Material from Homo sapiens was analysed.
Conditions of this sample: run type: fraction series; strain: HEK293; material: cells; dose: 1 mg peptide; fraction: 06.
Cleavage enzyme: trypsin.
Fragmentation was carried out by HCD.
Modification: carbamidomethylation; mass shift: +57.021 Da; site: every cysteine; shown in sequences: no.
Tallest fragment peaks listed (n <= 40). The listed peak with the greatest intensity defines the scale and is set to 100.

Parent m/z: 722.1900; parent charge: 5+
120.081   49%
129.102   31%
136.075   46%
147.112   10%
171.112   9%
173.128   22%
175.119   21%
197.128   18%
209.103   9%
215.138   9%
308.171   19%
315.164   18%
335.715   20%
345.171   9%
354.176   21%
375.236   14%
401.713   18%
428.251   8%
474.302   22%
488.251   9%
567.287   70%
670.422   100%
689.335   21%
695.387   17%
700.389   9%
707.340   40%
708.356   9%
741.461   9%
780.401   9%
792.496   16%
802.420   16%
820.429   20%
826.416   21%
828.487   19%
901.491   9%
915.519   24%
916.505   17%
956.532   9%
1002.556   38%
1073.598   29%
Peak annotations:
immonium Y: 136.075
AV internal: 171.112
y(1): 175.119
VP internal: 197.128
b(2): 209.103
LT internal: 215.138
b(3): 308.171
NSL internal: 315.164
y(6) 2+: 335.715
b(7)-H2O 2+: 345.171
b(7) 2+: 354.176
y(3): 375.236
b(8)-H2O 2+: 401.713
y(4): 474.302
b(12) 2+: 567.287
y(6): 670.422
b(7)-H2O: 689.335
b(7): 707.340
y(7): 741.461
b(8)-H2O: 802.420
b(8): 820.429
b(17)-NH3 2+: 826.416
y(8): 828.487
y(9): 915.519
y(10): 1002.556
y(11): 1073.598
Proposed peptides:
  HAVPTNSLAGNAYALTSPLQLLATQASSSAPVVVTR with an M+1 precursor (confidence 90%)
Modifications: none
Formula: C158H261N45O51
Cleavages seen: 14 of 35
From protein: Forkhead box protein K1 (FOXK1, P85037)
Protein's organism: Homo sapiens
Precursor neutral mass: 3605.914 Da (M+1 peak)
Order taken from the database: H1-A2, P4-S7, A9-A12, Y13-Q25, P31-V32, V34-T35